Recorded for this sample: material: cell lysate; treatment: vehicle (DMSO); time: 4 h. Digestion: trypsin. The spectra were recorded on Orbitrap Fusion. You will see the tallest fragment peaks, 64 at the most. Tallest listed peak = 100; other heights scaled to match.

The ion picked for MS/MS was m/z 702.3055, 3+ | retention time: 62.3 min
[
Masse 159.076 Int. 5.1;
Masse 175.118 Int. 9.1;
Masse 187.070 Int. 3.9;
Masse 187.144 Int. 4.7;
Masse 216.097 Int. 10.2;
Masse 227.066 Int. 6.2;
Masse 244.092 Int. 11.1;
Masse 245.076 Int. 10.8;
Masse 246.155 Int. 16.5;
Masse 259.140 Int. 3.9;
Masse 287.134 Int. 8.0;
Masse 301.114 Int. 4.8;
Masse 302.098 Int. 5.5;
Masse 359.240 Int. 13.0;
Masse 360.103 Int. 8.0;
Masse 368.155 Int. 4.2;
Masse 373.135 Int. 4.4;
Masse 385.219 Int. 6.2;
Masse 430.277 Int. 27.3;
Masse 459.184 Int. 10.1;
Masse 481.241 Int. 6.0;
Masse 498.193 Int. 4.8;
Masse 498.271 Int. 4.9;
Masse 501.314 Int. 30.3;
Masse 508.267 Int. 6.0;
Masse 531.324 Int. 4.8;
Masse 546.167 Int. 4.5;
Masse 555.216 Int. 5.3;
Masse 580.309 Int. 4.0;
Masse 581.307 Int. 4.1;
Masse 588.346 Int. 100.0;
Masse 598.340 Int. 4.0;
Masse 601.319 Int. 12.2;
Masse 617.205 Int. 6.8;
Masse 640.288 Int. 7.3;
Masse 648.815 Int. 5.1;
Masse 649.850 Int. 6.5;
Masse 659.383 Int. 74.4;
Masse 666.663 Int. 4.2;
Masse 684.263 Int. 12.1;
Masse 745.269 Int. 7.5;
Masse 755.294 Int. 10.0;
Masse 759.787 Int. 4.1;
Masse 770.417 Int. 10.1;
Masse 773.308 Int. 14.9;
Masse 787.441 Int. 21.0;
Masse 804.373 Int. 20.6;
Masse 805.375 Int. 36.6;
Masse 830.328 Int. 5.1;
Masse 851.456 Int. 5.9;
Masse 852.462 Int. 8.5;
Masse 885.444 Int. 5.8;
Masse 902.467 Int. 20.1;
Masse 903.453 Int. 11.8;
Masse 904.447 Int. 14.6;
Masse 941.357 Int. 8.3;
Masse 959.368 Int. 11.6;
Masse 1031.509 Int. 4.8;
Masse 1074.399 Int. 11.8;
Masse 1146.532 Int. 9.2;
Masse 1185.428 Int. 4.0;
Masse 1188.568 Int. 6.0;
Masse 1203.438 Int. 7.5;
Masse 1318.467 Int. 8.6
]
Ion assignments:
- 175.118: y1
- 246.155: y2
- 359.240: y3
- 430.277: y4
- 501.314: y5
- 588.346: y6
- 659.383: y7
- 787.441: y8
- 902.467: y9
- 1031.509: y10
- 1146.532: y11
- 159.076: b2
- 216.097: b3
- 287.134: b4
- 459.184: b6
- 773.308: b10
- 830.328: b11
- 959.368: b12
- 1074.399: b13
- 1203.438: b14
- 1318.467: b15
- 770.417: y8-NH3
- 385.219: y8-H2O++
- 885.444: y9-NH3
- 498.193: b7-H2O
- 555.216: b8-H2O
- 684.263: b9-H2O
- 755.294: b10-H2O
- 941.357: b12-H2O
- 1185.428: b14-H2O
- 259.140: a4
- 187.070: int. GE
- 227.066: int. ED-H2O
- 244.092: int. DQ
- 245.076: int. ED
- 301.114: int. GAGD
- 302.098: int. GED
- 360.103: int. DED
- 373.135: int. EDQ
Assignment: SAGAGDGGEAGEDEDQASAAIAR, probability 0.99
Mods: none
Calculated monoisotopic mass: 2103.8941 Da
Share of listed intensity explained: 73%
From protein: PTS system D-glucosamine-specific IIC component (ABID13_005032, A0ABV2G502)
Taxon: Enterocloster citroniae
Measured neutral mass: 2103.895 Da